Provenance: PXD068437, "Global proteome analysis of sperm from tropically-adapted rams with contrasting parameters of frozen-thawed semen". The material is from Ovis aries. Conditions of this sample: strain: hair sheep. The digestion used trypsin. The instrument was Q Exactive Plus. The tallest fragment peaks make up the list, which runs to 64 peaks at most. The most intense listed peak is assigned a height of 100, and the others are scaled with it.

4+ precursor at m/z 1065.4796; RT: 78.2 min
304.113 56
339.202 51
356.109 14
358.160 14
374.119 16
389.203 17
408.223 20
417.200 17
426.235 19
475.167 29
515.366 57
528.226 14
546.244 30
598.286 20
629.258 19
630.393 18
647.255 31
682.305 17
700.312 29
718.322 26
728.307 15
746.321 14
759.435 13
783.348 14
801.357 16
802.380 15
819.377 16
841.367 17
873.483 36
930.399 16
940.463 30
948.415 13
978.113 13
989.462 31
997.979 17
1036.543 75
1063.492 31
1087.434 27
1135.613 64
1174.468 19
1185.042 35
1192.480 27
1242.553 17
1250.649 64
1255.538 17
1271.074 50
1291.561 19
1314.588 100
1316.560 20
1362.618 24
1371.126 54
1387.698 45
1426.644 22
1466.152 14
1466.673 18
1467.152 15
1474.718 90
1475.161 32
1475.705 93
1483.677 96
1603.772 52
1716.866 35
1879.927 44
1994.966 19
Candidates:
* STDLDTATEEDVP[+15.9949]QLSGDNEMDYLESHDVYNEDVLKR | 0.99
Mods: oxidation on P13
Elemental formula: C177H272N46O74S
Intensity explained: 59%
Backbone bonds with an ion: 21 of 36
Source protein: Sperm equatorial segment protein 1 (JEQ12_017840, A0A6P9FR57)
Organism: Ovis aries
Assignments:
* 1314.588 = y_22(2+)
* 1474.718 = y_12
* 1036.543 = y_8
* 1135.613 = y_9
* 1250.649 = y_10
* 515.366 = y_4
* 304.113 = b_3
* 1371.126 = y_23(2+)
* 1603.772 = y_13
* 1271.074 = y_21(2+)
* 1387.698 = y_11
* 1879.927 = y_15
* 873.483 = y_7
* 1716.866 = y_14
* 1185.042 = y_19(2+)
* 1063.492 = y_17(2+)
* 989.462 = y_16-17(2+)
* 940.463 = y_15(2+)
* 475.167 = internal-TEED
* 1362.618 = y_23-17(2+)
* 1426.644 = y_24-17(2+)
* 1994.966 = y_16
* 630.393 = y_5
* 1242.553 = y_20(2+)
* 417.200 = b_4
* 997.979 = y_16(2+)
* 389.203 = a_4
* 374.119 = internal-EED
* 802.380 = y_13(2+)
* 356.109 = internal-EED-18
* 759.435 = y_6